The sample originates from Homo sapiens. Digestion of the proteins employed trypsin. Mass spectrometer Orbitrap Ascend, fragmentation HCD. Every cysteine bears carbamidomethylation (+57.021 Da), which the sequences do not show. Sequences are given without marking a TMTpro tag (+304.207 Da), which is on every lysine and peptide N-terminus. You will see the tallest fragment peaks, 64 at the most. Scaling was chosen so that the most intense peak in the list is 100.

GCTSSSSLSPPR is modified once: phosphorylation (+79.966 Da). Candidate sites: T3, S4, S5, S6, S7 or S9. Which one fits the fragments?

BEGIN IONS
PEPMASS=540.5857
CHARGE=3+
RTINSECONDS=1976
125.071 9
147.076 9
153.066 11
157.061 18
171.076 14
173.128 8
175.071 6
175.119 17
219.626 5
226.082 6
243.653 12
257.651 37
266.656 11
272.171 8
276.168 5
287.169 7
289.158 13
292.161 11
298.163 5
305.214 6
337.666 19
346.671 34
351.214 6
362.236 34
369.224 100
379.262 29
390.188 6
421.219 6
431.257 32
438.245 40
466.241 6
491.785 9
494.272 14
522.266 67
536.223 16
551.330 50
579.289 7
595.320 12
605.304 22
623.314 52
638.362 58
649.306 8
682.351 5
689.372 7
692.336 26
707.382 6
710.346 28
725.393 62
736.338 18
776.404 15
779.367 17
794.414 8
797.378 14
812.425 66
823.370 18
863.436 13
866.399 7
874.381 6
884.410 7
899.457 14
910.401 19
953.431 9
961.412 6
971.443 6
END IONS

Assigned site S9: GCTSSSSLS[+79.9663]PPR. y4 at 536.223, y5 at 649.306 and b7 at 971.443: consistent with S9, not with S7. S9, not S6, is consistent with y4 at 536.223, y5 at 649.306 and y6 at 736.338. The assignment to S9 agrees with y4 at 536.223, y6 at 736.338 and y7 at 823.370, while the assignment to S5 does not.

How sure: 99%
Ions assigned: 147.076 SS-CO internal, 157.061 SS-H2O internal, 175.071 SS internal, 175.119 y1, 219.626 y4-H3PO4^2+, 272.171 y2, 276.168 y5-H3PO4^2+, 305.214 cleaved tag, 351.214 y3-H2O, 362.236 b1, 369.224 y3, 438.245 y4-H3PO4, 494.272 a2, 522.266 b2, 536.223 y4, 551.330 y5-H3PO4, 595.320 a3, 605.304 b3-H2O, 623.314 b3, 638.362 y6-H3PO4, 649.306 y5, 682.351 a4, 692.336 b4-H2O, 710.346 b4, 725.393 y7-H3PO4, 736.338 y6, 779.367 b5-H2O, 797.378 b5, 812.425 y8-H3PO4, 823.370 y7, 866.399 b6-H2O, 884.410 b6, 899.457 y9-H3PO4, 910.401 y8, 953.431 b7-H2O, 971.443 b7